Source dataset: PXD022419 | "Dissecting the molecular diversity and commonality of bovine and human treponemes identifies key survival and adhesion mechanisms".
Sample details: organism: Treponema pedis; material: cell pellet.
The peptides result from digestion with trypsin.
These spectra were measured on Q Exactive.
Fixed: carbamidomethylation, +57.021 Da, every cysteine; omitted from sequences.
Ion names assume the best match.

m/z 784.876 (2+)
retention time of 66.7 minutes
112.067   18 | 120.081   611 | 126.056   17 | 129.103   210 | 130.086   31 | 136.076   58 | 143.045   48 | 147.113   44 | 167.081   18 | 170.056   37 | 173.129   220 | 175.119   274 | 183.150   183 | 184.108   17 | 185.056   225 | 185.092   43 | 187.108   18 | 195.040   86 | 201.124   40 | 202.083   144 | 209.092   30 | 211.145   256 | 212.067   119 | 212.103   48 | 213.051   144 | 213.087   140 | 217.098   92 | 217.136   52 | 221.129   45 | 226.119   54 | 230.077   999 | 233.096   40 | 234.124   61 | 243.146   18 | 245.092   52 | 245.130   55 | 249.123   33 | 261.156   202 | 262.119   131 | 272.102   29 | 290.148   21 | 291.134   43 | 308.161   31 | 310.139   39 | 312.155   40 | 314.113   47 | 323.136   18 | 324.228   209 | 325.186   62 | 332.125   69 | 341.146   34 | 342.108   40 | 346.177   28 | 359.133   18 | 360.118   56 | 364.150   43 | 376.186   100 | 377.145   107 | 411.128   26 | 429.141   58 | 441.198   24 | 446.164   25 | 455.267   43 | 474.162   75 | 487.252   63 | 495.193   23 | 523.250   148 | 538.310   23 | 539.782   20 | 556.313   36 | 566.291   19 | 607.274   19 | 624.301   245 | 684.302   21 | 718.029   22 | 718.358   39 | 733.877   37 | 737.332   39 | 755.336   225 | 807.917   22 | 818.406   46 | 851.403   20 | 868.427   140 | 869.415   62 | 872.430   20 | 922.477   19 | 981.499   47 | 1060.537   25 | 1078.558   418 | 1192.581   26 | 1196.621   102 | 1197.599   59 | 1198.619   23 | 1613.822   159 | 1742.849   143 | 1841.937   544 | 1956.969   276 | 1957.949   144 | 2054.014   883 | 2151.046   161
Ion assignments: y1 at 147.11 | y2 at 261.16 | y3 at 376.19 | y4 at 523.25 | y5 at 624.30 | y6 at 755.34 | y7 at 868.43 | y8 at 981.50 | y9 at 1078.56 | y9++ at 539.78 | b2 at 230.08 | b3 at 377.15 | y1-H2O at 129.10 | y1-NH3 at 130.09 | y2-H2O at 243.15 | y5-NH3 at 607.27 | y6-H2O at 737.33 | y7-NH3 at 851.40 | y9-H2O at 1060.54 | y12-H2O++ at 718.36 | b2-H2O at 212.07 | b2-NH3 at 213.05 | b3-H2O at 359.13 | b3-NH3 at 360.12 | b4-NH3 at 474.16 | b6-NH3 at 684.30 | a2 at 202.08 | int PLL at 324.23 | int NPL at 325.19 | int LMT at 346.18 | int TFD at 364.15 | int PLLM at 455.27 | int MTFD at 495.19 | int PLLMT at 556.31 | Imm-F at 120.08
Peptide matches:
1. DNFNPLLMTFDNK 0.99
Mods: none; Formula: C70H105N17O22S; Share of listed intensity explained: 45%; Bonds covered: 11 of 12; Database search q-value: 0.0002; Protein match: Peptidase S9 prolyl oligopeptidase active sitedomain-containing protein (TPE_2272, S6A4T1); Measured neutral mass: 1567.737 Da; Stretches of unproven order: D1-N2